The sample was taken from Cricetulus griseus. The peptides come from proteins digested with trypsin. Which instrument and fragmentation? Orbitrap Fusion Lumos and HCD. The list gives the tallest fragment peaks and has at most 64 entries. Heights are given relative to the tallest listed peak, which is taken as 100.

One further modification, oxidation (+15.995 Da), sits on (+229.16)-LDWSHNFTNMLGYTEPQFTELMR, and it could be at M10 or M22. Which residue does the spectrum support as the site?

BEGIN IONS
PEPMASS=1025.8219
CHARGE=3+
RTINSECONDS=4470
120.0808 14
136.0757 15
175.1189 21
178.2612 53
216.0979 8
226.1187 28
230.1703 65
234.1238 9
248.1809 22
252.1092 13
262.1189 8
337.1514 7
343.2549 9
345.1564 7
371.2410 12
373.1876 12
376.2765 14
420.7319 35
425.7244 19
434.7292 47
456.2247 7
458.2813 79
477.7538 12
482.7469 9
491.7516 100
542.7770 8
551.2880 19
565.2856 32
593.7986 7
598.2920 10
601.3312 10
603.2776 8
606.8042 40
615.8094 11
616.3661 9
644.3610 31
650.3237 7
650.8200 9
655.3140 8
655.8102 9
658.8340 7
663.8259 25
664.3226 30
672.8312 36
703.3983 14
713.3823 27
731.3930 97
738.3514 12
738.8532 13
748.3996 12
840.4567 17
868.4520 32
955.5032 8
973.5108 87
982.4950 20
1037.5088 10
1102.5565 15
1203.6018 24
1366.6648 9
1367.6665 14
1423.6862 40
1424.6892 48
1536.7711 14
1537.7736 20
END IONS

The modification is placed on M22, which gives (+229.16)-LDWSHNFTNMLGYTEPQFTELM(+15.99)R. A modification at M22 accounts for b10(2+) at 738.3514 and y8 at 1037.5088, whereas one at M10 does not.

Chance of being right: 98%
Peak annotations:
m/z 491.7516: b6(2+)
m/z 731.3930: b4
m/z 973.5108: y8-CH4SO
m/z 458.2813: b2
m/z 230.1703: tag ion
m/z 1424.6892: y12-CH4SO 13C
m/z 434.7292: b5(2+)
m/z 1423.6862: y12-CH4SO
m/z 606.8042: b8-H2O(2+)
m/z 672.8312: b9(2+)
m/z 868.4520: b5
m/z 565.2856: b7(2+)
m/z 644.3610: b3
m/z 664.3226: b9-NH3(2+)
m/z 226.1187: internal PQ
m/z 713.3823: b4-H2O
m/z 663.8259: b9-H2O(2+)
m/z 1203.6018: y10-CH4SO
m/z 175.1189: y1
m/z 982.4950: b6
m/z 1537.7736: y13-CH4SO 13C
m/z 425.7244: b5-H2O(2+)
m/z 840.4567: a5
m/z 136.0757: immonium Y
m/z 1102.5565: y9-CH4SO
m/z 1536.7711: y13-CH4SO
m/z 1367.6665: y11-CH4SO 13C
m/z 703.3983: a4
m/z 120.0808: immonium F
m/z 738.8532: b10(2+) 13C
m/z 252.1092: internal HN
m/z 748.3996: y6-CH4SO
m/z 373.1876: internal PQF
m/z 371.2410: y3-CH4SO
m/z 738.3514: b10(2+)
m/z 615.8094: b8(2+)
m/z 601.3312: y5-CH4SO
m/z 1037.5088: y8
m/z 343.2549: b1
m/z 482.7469: b6-H2O(2+)
m/z 234.1238: internal NF-CO
m/z 1366.6648: y11-CH4SO
m/z 616.3661: a3
m/z 603.2776: internal PQFTE
m/z 262.1189: internal NF
m/z 216.0979: internal TN